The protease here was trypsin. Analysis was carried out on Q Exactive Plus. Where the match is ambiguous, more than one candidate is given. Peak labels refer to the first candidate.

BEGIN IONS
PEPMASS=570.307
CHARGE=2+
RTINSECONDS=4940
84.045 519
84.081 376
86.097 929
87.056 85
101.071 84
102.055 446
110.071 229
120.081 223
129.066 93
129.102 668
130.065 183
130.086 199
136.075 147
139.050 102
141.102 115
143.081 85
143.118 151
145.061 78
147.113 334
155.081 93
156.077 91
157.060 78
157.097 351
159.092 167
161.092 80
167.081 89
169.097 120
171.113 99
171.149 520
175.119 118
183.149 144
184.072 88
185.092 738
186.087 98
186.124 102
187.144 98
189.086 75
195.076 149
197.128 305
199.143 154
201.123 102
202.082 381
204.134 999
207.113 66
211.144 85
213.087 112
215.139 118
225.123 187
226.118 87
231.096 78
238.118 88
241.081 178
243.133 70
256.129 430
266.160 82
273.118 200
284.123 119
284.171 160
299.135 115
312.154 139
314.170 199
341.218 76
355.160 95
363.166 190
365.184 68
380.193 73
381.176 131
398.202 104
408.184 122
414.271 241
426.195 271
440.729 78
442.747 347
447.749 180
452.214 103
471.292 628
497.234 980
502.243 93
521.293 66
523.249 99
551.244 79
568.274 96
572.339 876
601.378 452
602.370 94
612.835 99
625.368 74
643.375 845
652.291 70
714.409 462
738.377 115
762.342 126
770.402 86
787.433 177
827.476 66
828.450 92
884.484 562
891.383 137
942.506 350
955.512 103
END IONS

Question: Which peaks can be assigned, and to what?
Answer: 147.113 [y1 +K] | 204.134 [y2 +G] | 414.271 [y4 +PI] | 471.292 [y5 +G] | 572.339 [y6 +T] | 643.375 [y7 +A] | 714.409 [y8 +A] | 828.450 [y9 +N] | 225.123 [b2 +[-17.0265]-QL] | 312.154 [b3 +S] | 426.195 [b4 +N] | 497.234 [b5 +A] | 568.274 [b6 +A] | 129.102 [y1-H2O] | 130.086 [y1-NH3] | 186.124 [y2-H2O] | 625.368 [y7-H2O] | 207.113 [b2-H2O] | 408.184 [b4-H2O] | 551.244 [b6-NH3] | 652.291 [b7-NH3] | 84.045 [a1] | 197.128 [a2] | 398.202 [a4] | 238.118 [int. TGP-H2O] | 256.129 [int. TGP] | 273.118 [int. SNA] | 84.081 [immonium K-NH3] | 86.097 [immonium L/I] | 87.056 [immonium N] | 101.071 [immonium Q]

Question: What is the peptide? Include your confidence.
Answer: [-17.0265]-QLSNAATGPIGK
Reliability: very high, 99%

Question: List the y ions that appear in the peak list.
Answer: y1, y2, y4, y5, y6, y7, y8 and y9.

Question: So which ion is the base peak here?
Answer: mz=204.134; ion=y2; description=the last 2 residues (GK), charge 1+

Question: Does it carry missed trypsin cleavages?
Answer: It has none.